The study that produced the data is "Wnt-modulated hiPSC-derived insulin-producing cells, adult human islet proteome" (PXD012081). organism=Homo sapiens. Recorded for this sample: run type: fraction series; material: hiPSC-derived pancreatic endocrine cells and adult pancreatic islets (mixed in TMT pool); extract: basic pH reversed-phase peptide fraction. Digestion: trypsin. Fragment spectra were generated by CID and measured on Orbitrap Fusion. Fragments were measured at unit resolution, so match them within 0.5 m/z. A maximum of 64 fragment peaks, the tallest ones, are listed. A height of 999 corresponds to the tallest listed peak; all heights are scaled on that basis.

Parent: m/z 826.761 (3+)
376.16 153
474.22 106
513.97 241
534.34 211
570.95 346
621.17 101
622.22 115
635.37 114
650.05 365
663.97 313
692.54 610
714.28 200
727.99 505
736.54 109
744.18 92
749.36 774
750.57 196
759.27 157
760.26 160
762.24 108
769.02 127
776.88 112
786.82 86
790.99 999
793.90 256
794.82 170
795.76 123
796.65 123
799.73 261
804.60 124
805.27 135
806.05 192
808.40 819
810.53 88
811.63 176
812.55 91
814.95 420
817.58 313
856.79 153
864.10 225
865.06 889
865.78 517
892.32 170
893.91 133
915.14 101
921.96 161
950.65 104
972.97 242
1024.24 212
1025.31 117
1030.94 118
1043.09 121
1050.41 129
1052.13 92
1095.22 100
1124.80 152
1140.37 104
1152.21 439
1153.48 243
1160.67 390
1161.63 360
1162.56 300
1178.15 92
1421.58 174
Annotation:
376.16	y1 +K[+229.1629]
534.34	y3 +GT
635.37	y4 +T
749.36	y6 +GG
1024.24	y8 +C[+57.0215]D
1095.22	y9 +A
1152.21	y10 +G
790.99	y13 2+ +ENW
513.97	b4 2+
1140.37	b5 +N
570.95	b5 2+
663.97	b6 2+ +W
727.99	b8 2+ +GA
808.40	b9 2+ +C[+57.0215]
865.78	b10 2+ +D
893.91	b11 2+ +G
972.97	b13 2+ +GT
1052.13	b15 2+ +GT
692.54	b7 2+ or y5
1043.09	b15-H2O 2+ or y15 2+
1025.31	y8 13C
Candidate: [+229.1629]-YK[+229.1629]FENWGAC[+57.0215]DGGTGTK[+229.1629] [confident]
Formula: C102[13C]12H171N24[15N]3O32S | Explained intensity: 46% | Cleavages seen: 12 of 15 | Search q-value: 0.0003 | From protein: Midkine (MDK, P21741) | Position in protein: 86-101 | Species: Homo sapiens | Residues the ladder does not order: Y1-F3, G14-T15